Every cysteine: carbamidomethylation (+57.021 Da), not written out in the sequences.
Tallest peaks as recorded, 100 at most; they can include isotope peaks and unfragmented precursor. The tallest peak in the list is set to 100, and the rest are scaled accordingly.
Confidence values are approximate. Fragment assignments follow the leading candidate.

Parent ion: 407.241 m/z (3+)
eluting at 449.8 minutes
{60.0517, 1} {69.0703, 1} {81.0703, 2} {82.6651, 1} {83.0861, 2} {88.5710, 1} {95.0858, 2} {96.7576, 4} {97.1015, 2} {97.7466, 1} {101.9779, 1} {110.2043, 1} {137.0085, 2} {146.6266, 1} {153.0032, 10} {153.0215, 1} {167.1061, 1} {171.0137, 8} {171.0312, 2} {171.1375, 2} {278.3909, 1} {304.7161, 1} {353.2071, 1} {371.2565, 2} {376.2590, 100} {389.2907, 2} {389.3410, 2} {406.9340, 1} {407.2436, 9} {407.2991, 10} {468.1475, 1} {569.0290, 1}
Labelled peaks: none
Candidate: unknown

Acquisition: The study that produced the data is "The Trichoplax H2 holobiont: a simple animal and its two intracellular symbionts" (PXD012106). Taxon: Trichoplax sp. H2. Sample details: material: whole animals. Protein cleavage by trypsin. Which instrument and fragmentation? Q Exactive and HCD.